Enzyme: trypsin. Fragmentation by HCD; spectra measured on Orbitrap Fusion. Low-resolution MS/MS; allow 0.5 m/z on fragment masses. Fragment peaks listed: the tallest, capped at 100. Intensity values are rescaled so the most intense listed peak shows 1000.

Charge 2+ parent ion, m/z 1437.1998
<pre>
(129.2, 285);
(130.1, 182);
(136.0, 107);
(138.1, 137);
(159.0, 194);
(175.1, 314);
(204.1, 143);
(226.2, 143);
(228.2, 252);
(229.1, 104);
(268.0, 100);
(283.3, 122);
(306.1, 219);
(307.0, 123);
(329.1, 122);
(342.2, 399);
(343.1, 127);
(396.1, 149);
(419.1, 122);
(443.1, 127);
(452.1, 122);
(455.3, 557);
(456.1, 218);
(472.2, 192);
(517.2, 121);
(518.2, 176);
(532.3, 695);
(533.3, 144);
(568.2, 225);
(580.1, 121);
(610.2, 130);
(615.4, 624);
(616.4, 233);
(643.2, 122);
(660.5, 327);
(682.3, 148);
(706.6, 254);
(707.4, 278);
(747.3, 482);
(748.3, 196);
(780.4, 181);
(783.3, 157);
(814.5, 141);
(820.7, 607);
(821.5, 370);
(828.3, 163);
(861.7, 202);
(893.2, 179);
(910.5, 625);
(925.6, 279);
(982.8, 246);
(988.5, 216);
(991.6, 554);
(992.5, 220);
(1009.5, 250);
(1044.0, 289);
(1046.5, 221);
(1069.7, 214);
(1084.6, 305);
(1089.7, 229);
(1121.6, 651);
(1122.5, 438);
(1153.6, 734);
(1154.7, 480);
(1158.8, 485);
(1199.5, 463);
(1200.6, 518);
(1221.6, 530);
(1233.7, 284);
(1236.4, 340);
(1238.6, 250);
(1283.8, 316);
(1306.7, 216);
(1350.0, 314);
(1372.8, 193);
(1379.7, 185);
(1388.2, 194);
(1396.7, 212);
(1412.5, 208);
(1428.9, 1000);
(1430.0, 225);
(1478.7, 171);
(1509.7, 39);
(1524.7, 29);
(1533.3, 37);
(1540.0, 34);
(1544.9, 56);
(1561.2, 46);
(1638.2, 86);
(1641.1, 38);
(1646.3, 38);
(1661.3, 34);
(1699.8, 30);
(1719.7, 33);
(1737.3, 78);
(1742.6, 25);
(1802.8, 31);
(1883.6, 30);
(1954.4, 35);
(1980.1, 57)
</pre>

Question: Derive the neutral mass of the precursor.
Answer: 2872.385 Da, calculated as (m/z − 1.00728) × 2.

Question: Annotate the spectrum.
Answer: 175.1 (y_1); 306.1 (y_2); 532.3 (y_4); 660.5 (y_5); 747.3 (y_6); 910.5 (y_7); 1009.5 (y_8); 1719.7 (y_14); 1153.6 (y_19(2+)); 228.2 (b_2); 342.2 (b_3); 455.3 (b_4); 568.2 (b_5); 682.3 (b_6); 991.6 (b_9); 1396.7 (b_12); 643.2 (y_5-NH3); 1379.7 (b_12-NH3); 136.0 (immonium Y); 533.3 (y_4 M+1); 748.3 (y_6 M+1); 992.5 (b_9 M+1)

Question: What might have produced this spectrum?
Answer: NLNIINTHAYNQPEELVYSQPEMR [secure, 99%]

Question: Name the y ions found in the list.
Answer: y1, y2, y4, y5, y6, y7, y8, y14 and y19.

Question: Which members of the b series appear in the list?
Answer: b2, b3, b4, b5, b6, b9 and b12.

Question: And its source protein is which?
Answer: Tyrosine-protein phosphatase non-receptor type 14 (Ptpn14, Q62130), residues 468 to 491 (shared; other genes: 1).